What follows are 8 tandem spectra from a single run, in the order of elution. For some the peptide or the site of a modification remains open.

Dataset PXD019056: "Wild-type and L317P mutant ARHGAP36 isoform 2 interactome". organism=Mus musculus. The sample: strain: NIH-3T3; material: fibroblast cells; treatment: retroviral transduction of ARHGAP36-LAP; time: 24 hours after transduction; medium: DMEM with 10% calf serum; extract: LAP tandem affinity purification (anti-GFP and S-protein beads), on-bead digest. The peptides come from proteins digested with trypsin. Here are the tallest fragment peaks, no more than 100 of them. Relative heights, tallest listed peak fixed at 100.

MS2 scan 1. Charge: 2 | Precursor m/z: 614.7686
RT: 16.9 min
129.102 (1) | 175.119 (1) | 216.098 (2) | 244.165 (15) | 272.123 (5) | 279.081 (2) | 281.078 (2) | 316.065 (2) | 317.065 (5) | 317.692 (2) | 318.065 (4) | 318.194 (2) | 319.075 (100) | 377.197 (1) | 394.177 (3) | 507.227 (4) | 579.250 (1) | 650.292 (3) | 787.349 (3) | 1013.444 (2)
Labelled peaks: 175.119 = y1 +R, 377.197 = y3 +AM, 787.349 = y7, 394.177 = y7^2, 1013.444 = y9 +PE, 507.227 = y9^2, 216.098 = b2 +TN, 579.250 = b5 +PEH, 650.292 = b6 +A
Best hit: TNPEHASDAMR, probable
Calculated mass: 1227.5302 Da
Taxon: Mus musculus
Peptide ends: one end was not made by the enzyme

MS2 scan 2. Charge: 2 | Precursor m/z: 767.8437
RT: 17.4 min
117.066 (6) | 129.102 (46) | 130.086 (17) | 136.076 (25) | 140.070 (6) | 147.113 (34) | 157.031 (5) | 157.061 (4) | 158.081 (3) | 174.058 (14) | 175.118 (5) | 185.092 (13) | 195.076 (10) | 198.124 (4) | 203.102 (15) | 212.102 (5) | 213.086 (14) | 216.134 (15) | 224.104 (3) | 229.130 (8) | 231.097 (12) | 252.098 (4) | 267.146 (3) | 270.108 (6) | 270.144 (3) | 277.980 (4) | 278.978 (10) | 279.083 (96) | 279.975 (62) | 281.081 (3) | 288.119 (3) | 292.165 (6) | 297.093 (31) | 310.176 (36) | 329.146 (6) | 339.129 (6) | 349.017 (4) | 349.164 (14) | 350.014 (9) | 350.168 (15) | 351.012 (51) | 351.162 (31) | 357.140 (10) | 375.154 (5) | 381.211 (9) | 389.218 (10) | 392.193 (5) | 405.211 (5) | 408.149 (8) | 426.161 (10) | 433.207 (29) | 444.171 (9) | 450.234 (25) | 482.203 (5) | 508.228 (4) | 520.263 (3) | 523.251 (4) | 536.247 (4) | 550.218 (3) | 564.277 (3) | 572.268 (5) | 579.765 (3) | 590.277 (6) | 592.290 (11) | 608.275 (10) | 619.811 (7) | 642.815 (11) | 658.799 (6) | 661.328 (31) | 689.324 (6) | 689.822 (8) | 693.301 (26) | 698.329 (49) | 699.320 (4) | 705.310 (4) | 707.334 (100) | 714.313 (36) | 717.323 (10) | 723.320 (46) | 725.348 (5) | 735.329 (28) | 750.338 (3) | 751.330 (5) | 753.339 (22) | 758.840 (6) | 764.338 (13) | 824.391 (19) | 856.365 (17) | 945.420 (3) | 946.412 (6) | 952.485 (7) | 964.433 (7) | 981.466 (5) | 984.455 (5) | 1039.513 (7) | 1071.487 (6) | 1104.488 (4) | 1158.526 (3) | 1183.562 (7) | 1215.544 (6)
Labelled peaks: 147.113 = y1 +K, 310.176 = y2 +Y, 381.211 = y3 +A, 945.420 = y7, 231.097 = b2 +ET, 288.119 = b3 +G, 375.154 = b4 +S, 590.277 = b6 +SK, 753.339 = b7 +Y, 129.102 = y1-H2O, 130.086 = y1-NH3, 292.165 = y2-H2O, 213.086 = b2-H2O, 270.108 = b3-H2O, 357.140 = b4-H2O, 444.171 = b5-H2O, 572.268 = b6-H2O, 735.329 = b7-H2O, 482.203 = b9-NH3^2, 203.102 = a2, 725.348 = a7, 758.840 = prec-H2O^2, 136.076 = immonium Y
Best hit: ETGSSKYP[Oxidation]NC[Propionamide]AYK, favoured

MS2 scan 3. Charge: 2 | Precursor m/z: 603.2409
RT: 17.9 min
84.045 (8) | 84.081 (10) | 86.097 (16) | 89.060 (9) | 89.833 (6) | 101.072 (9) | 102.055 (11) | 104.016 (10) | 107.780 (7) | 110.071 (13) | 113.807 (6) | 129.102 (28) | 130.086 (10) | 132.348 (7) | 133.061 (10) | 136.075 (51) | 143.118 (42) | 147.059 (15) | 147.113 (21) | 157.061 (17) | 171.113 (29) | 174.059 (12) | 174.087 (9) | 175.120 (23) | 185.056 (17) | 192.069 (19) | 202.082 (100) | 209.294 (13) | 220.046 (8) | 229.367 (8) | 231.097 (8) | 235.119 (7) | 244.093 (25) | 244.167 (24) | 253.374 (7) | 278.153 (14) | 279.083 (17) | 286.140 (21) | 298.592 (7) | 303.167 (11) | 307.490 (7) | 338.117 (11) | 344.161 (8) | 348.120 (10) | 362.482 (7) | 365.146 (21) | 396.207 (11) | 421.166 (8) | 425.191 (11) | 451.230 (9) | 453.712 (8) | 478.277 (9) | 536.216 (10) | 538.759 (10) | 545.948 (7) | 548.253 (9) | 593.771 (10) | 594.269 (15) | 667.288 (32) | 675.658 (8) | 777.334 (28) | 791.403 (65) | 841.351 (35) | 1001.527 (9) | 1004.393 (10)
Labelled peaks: 147.113 = y1 +K, 278.153 = y2 +M, 425.191 = y3 +M[Oxidation], 667.288 = y5 +NQ, 421.166 = y6^2 +C[Propionamide], 1004.393 = y7 +Y, 202.082 = b2 +SN, 365.146 = b3 +Y, 129.102 = y1-H2O, 130.086 = y1-NH3, 536.216 = y4-NH3, 777.334 = y6-CH4SO, 185.056 = b2-NH3, 348.120 = b3-NH3, 174.087 = a2, 84.045 = immonium Q-NH3, 84.081 = immonium K-NH3, 101.072 = immonium Q, 136.075 = immonium Y
Best hit: SNYC[Propionamide]NQM[Oxidation]MK, probable
Calculated mass: 1204.4675 Da
Taxon: Bos taurus
Peptide ends: one end was not made by the enzyme

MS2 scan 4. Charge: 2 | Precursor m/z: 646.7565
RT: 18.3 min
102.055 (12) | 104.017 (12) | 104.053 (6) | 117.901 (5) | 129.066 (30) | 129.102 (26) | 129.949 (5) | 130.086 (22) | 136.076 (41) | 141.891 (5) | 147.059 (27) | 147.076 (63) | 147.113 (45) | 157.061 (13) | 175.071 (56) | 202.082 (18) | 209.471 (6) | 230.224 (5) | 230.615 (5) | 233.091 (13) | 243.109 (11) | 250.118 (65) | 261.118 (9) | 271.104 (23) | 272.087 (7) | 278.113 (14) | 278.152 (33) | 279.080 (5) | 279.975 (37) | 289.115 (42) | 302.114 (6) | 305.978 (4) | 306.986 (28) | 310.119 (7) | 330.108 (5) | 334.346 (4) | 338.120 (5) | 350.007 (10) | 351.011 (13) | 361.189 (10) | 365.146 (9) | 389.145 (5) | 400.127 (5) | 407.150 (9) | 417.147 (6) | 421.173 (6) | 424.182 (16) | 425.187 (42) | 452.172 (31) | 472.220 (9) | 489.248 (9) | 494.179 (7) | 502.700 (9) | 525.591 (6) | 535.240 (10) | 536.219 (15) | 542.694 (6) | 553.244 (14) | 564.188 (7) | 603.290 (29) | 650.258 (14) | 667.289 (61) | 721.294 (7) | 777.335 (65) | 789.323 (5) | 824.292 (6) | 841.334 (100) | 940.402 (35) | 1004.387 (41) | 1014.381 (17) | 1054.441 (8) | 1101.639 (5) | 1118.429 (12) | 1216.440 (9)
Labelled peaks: 147.113 = y1 +K, 278.152 = y2 +M, 425.187 = y3 +M[Oxidation], 553.244 = y4 +Q, 667.289 = y5 +N, 841.334 = y6 +C[Propionamide], 421.173 = y6^2, 1004.387 = y7 +Y, 502.700 = y7^2, 1118.429 = y8 +N, 175.071 = b2 +SS, 289.115 = b3 +N, 452.172 = b4 +Y, 129.102 = y1-H2O, 130.086 = y1-NH3, 361.189 = y3-CH4SO, 489.248 = y4-CH4SO, 536.219 = y4-NH3, 603.290 = y5-CH4SO, 650.258 = y5-NH3, 777.335 = y6-CH4SO, 940.402 = y7-CH4SO, 1054.441 = y8-CH4SO, 157.061 = b2-H2O, 271.104 = b3-H2O, 272.087 = b3-NH3, 147.076 = a2, 261.118 = a3, 424.182 = a4, 202.082 = internal SN, 243.109 = internal NQ, 250.118 = internal NY-CO, 278.113 = internal NY, 279.080 = internal M[Oxidation]M, 365.146 = internal SNY, 564.188 = internal C[Propionamide]NQM[Oxidation], 104.053 = immonium M, 136.076 = immonium Y
Best hit: SSNYC[Propionamide]NQM[Oxidation]MK, probable; alternatively SSNYC[Propionamide]NQMM[Oxidation]K, outside chance
The site of the modification is ambiguous.
Calculated mass: 1291.4995 Da
Taxon: Bos taurus
Peptide ends: one end was not made by the enzyme

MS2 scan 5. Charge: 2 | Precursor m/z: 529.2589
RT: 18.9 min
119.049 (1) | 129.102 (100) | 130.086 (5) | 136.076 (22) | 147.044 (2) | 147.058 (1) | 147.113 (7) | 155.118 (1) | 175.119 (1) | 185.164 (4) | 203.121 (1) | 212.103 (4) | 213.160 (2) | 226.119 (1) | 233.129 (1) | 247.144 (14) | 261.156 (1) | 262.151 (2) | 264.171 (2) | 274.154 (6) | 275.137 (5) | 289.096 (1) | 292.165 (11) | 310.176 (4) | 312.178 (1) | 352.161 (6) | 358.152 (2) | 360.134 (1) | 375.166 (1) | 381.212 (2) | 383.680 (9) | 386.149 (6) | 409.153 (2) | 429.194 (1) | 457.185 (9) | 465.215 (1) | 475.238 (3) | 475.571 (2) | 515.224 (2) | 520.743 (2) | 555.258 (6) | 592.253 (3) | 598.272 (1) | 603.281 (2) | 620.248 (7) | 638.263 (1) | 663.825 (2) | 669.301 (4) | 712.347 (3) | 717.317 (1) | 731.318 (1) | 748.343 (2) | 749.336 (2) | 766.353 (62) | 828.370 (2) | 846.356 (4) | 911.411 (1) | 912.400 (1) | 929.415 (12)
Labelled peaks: 147.113 = y1 +K, 310.176 = y2 +Y, 381.212 = y3 +A, 555.258 = y4 +C[Propionamide], 669.301 = y5 +N, 766.353 = y6 +P, 383.680 = y6^2, 929.415 = y7 +Y, 465.215 = y7^2, 292.165 = b2 +KY, 748.343 = b6, 911.411 = b7 +Y, 129.102 = y1-H2O, 130.086 = y1-NH3, 375.166 = y6-NH3^2, 274.154 = b2-H2O, 275.137 = b2-NH3, 731.318 = b6-NH3, 264.171 = a2, 520.743 = prec-NH3^2, 212.103 = internal PN, 289.096 = internal NC[Propionamide], 360.134 = internal NC[Propionamide]A, 386.149 = internal PNC[Propionamide], 409.153 = internal C[Propionamide]AY, 457.185 = internal PNC[Propionamide]A, 620.248 = internal PNC[Propionamide]AY, 136.076 = immonium Y
Best hit: KYPNC[Propionamide]AYK, secure
Calculated mass: 1056.5063 Da
Taxon: Bos taurus
Peptide ends: one end was not made by the enzyme

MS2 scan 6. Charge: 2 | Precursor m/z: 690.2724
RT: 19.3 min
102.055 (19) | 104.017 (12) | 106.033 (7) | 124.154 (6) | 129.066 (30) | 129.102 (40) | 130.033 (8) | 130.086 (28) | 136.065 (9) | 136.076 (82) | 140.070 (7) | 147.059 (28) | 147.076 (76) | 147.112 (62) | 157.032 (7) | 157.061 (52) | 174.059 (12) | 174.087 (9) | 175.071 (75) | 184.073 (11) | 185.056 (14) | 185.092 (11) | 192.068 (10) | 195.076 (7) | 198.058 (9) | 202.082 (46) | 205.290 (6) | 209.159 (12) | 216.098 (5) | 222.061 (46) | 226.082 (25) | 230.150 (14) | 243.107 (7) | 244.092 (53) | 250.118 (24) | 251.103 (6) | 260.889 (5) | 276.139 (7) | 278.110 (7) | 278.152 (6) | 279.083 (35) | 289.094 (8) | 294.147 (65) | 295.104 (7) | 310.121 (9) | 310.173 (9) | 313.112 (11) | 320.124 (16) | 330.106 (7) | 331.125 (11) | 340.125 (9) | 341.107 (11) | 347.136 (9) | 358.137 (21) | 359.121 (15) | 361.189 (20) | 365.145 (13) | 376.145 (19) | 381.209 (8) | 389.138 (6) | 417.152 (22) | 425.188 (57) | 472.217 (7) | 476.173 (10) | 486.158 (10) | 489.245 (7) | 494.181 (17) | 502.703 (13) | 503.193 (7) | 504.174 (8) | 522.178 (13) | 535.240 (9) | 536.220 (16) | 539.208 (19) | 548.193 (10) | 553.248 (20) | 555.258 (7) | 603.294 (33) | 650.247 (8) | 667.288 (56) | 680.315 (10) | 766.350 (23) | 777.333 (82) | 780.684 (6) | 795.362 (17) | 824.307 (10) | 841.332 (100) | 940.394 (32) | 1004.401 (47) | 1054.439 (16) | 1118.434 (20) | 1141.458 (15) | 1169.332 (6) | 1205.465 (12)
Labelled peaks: 147.112 = y1 +K, 294.147 = y2 +M[Oxidation], 425.188 = y3 +M, 553.248 = y4 +Q, 667.288 = y5 +N, 841.332 = y6 +C[Propionamide], 1004.401 = y7 +Y, 502.703 = y7^2, 1118.434 = y8 +N, 1205.465 = y9 +S, 175.071 = b2 +SS, 376.145 = b4 +SN, 539.208 = b5 +Y, 129.102 = y1-H2O, 130.086 = y1-NH3, 230.150 = y2-CH4SO, 276.139 = y2-H2O, 361.189 = y3-CH4SO, 489.245 = y4-CH4SO, 536.220 = y4-NH3, 603.294 = y5-CH4SO, 777.333 = y6-CH4SO, 824.307 = y6-NH3, 940.394 = y7-CH4SO, 1054.439 = y8-CH4SO, 157.061 = b2-H2O, 244.092 = b3-H2O, 358.137 = b4-H2O, 359.121 = b4-NH3, 522.178 = b5-NH3, 147.076 = a2, 174.087 = internal SN-CO, 184.073 = internal SN-H2O, 202.082 = internal SN, 243.107 = internal NQ, 250.118 = internal NY-CO, 278.110 = internal NY, 279.083 = internal MM[Oxidation], 289.094 = internal C[Propionamide]N, 347.136 = internal SNY-H2O, 365.145 = internal SNY, 417.152 = internal C[Propionamide]NQ, 548.193 = internal C[Propionamide]NQM, 136.076 = immonium Y
Best hit: SSSNYC[Propionamide]NQMM[Oxidation]K, probable; alternatively SSSNYC[Propionamide]NQM[Oxidation]MK, outside chance
The site of the modification is ambiguous.
Calculated mass: 1378.5316 Da
Taxon: Bos taurus
Peptide ends: one end was not made by the enzyme

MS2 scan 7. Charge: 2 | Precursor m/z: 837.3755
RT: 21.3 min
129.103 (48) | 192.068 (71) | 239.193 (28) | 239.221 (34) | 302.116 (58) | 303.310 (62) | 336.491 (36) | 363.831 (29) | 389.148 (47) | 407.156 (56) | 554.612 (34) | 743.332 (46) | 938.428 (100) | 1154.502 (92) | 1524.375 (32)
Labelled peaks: 938.428 = y8, 1154.502 = y10 +TD, 743.332 = y13^2 +MSI, 407.156 = b4, 129.103 = y1-H2O, 302.116 = b3-H2O, 389.148 = b4-H2O
Best hit: STMSITDC[Propionamide]RETGSSK, probable
Calculated mass: 1672.7396 Da
Taxon: Bos taurus
Peptide ends: one end was not made by the enzyme

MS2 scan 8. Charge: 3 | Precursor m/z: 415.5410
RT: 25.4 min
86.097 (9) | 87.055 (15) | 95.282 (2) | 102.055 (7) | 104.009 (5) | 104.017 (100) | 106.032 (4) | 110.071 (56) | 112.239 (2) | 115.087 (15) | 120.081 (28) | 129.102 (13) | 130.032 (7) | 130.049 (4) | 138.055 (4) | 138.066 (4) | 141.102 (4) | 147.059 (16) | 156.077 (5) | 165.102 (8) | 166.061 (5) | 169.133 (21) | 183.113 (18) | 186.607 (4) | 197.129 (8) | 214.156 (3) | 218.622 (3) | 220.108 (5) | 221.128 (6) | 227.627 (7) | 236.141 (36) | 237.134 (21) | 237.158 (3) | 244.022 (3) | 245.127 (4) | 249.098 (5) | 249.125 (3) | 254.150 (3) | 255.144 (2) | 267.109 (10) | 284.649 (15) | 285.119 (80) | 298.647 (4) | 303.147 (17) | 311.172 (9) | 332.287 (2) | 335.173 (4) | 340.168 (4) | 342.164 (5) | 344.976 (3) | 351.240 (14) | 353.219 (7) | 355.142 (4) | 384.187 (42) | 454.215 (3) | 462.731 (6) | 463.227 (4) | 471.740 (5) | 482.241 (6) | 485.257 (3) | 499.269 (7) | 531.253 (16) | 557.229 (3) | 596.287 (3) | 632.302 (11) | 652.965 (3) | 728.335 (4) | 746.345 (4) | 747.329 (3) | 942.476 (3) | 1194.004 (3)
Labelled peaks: 285.119 = y2 +HE, 384.187 = y3 +V, 531.253 = y4 +F, 632.302 = y5 +T, 746.345 = y6 +N, 471.740 = y8^2 +PV, 303.147 = b2 +C[Propionamide]K, 499.269 = b4 +PV, 130.049 = y1-H2O, 267.109 = y2-H2O, 728.335 = y6-H2O, 462.731 = y8-H2O^2, 463.227 = y8-NH3^2, 482.241 = b4-NH3, 596.287 = b5-NH3, 298.647 = b5-NH3^2, 147.059 = a1, 169.133 = internal PV-CO, 197.129 = internal PV, 221.128 = internal TF-CO, 237.134 = internal VH, 249.125 = internal TF, 311.172 = internal PVN, 87.055 = immonium N, 102.055 = immonium E, 110.071 = immonium H, 120.081 = immonium F
Best hit: C[Propionamide]KPVNTFVHE, secure
Calculated mass: 1243.6019 Da
Peptide ends: one end was not made by the enzyme